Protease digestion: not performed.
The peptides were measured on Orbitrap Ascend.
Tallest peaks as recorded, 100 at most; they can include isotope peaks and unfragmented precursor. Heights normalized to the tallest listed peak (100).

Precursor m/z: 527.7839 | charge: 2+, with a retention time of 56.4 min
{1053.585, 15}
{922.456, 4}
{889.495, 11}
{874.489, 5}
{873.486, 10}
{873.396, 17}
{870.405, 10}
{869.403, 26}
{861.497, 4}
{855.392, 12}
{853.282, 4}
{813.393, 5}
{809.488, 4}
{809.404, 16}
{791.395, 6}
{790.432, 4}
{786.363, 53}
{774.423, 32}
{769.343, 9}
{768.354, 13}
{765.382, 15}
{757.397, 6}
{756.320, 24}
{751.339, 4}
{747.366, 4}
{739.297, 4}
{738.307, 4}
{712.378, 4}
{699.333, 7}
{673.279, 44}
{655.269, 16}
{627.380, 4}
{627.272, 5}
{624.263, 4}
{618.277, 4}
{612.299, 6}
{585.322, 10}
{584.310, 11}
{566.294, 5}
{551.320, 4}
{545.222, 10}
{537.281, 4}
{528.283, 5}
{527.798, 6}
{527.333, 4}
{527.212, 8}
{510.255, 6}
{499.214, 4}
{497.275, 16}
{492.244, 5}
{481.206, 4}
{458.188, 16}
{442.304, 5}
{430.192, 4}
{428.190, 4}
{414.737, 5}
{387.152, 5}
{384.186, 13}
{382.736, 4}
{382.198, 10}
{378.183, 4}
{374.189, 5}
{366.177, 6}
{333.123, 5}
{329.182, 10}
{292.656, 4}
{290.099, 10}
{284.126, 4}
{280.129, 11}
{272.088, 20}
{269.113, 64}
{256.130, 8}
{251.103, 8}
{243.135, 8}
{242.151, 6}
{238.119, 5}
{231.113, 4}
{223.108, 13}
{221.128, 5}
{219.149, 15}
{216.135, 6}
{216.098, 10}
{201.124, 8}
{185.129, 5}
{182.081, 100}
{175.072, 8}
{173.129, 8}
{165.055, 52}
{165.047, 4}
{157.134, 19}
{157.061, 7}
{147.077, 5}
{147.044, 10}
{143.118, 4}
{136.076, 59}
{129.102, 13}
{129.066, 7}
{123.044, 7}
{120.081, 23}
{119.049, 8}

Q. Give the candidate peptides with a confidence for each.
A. SKLLANM[Oxidation]VY
Est. probability: 0.95

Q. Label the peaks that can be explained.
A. y_1 = 182.081, Imm-Y = 136.076, b_7 = 774.423, b_8 = 873.486, b_2 = 216.135, b_7-NH3 = 757.397, b_4 = 442.304, b_8 M+1 = 874.489, b_6 = 627.380, y_3 = 428.190, b_8-CH4SO = 809.488
Looks chimeric with: SSDPASQLSY/2 at m/z 527.74, with b_2 = 175.072, y_2 = 269.113, b_3 = 290.099, y_3 = 382.198, b_4 = 387.152, b_5 = 458.188, y_4 = 510.255, b_6 = 545.222, b_7 = 673.279, y_7 = 765.382, b_8 = 786.363, b_9 = 873.396